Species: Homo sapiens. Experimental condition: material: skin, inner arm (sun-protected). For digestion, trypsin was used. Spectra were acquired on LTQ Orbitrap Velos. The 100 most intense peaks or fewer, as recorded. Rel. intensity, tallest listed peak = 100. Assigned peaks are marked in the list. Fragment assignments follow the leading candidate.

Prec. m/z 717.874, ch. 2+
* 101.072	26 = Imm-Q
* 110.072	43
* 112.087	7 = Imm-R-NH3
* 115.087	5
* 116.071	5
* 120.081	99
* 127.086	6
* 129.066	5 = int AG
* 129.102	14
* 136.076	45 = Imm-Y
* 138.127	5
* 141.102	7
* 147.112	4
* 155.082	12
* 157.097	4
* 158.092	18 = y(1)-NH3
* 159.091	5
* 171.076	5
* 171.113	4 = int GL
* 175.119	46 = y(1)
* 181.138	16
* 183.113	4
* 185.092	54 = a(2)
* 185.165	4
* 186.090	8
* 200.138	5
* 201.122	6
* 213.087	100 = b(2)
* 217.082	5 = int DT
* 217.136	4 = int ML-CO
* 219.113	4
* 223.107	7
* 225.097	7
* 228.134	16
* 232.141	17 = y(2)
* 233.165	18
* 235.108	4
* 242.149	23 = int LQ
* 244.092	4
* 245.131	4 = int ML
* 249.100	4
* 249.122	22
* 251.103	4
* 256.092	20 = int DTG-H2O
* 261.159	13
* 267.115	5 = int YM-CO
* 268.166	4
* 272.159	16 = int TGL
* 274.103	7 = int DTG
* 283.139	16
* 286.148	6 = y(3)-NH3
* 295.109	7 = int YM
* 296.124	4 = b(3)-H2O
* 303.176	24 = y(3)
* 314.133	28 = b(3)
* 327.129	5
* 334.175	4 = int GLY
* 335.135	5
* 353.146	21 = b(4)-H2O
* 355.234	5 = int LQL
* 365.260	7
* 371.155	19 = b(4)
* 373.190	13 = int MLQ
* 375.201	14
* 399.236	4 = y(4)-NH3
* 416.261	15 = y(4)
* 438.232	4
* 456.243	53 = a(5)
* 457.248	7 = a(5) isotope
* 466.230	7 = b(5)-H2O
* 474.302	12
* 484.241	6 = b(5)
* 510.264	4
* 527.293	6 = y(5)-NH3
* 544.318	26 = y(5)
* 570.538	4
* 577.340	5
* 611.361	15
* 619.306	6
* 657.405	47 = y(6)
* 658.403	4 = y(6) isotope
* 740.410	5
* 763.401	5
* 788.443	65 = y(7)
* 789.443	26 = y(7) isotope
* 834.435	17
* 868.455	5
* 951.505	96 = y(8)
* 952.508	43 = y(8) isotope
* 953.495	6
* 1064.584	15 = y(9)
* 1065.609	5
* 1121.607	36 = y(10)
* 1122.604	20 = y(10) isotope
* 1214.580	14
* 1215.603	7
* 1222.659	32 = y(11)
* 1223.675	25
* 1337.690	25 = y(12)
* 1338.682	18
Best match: PDTGLYMLQLAGR
Match confidence: 99%
Modifications: none; Chemical formula: C63H103N17O19S; Measured neutral mass: 1433.733 Da; Termini: one end was not made by the enzyme